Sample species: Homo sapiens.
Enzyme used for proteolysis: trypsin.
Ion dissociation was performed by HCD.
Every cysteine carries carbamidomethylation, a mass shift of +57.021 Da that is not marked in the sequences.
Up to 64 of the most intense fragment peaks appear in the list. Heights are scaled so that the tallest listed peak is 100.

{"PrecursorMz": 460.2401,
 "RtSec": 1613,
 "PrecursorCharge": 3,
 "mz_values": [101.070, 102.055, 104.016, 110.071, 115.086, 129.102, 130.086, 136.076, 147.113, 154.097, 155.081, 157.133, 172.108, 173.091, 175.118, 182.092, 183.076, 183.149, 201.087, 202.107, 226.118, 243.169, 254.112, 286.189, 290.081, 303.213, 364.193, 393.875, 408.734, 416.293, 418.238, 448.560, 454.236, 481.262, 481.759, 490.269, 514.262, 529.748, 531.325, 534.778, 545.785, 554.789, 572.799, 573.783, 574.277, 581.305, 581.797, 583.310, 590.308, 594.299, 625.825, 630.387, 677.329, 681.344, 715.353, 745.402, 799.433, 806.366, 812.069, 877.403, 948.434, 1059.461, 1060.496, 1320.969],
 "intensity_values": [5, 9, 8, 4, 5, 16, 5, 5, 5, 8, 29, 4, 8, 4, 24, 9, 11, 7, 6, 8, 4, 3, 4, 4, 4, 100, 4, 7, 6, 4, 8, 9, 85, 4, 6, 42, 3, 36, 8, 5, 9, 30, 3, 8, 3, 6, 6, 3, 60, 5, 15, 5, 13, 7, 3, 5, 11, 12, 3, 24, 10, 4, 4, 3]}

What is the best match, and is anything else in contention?
QAAEYREIDKR, 0.99

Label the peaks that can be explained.
303.213: y2
454.236: precursor-H2O^3
590.308: y9^2
490.269: y7^2
529.748: b9-H2O^2
554.789: y8^2
175.118: y1
625.825: y10^2
183.076: b2-NH3
799.433: y6-NH3
102.055: E immonium
182.092: b2-H2O
545.785: y8-H2O^2
531.325: y4
172.108: a2
418.238: y3
393.875: y9^3
408.734: y6^2
481.759: y7-NH3^2
581.797: y9-NH3^2
201.087: internal AE
581.305: y9-H2O^2
101.070: a1
136.076: Y immonium
173.091: internal AE-CO
1059.461: b9-NH3
286.189: y2-NH3
481.262: y7-H2O^2
254.112: b3-NH3
514.262: internal REID